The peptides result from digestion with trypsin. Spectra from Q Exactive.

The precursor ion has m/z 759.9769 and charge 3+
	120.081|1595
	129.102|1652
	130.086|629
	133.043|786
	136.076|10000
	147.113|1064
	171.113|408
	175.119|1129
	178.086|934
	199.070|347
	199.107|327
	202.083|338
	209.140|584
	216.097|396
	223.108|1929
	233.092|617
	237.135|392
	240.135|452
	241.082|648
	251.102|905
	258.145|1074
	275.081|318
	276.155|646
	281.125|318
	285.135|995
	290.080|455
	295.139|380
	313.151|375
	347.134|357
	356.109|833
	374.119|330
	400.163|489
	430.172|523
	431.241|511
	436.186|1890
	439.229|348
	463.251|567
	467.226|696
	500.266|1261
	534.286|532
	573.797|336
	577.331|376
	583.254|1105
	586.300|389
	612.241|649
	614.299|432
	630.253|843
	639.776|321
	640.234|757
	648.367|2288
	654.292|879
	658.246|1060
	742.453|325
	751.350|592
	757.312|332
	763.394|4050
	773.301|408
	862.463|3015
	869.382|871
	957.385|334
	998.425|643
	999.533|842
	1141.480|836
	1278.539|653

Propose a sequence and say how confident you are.
1. YSNPTNC[+57.0215]YHE[+14.0157]ESQAFC[+57.0215]EK (85%)

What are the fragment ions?
120.08,imm(F)
129.10,y1-H2O
130.09,y1-NH3
133.04,imm(C(cam))
136.08,imm(Y)
147.11,y1
171.11,int(PT-CO)
199.11,int(PT)
202.08,int(SN)
216.10,int(TN)
223.11,a2
233.09,b2-H2O
251.10,b2
258.15,y2-H2O
275.08,int(NC[+57.0215])
276.16,y2
281.13,int(HE[+14.0157])
290.08,int(C[+57.0215]E)
295.14,int(NPT-H2O)
313.15,int(NPT)
347.13,b3-H2O
436.19,y3
583.25,y4
639.78,y10^2+
654.29,y5
773.30,int(PTNC[+57.0215]YH)
869.38,y7
957.39,y15^2+
998.43,y8
1141.48,y9
1278.54,y10

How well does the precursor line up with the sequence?
The calculated value is m/z 759.9774, and the resulting error is -0.6 ppm.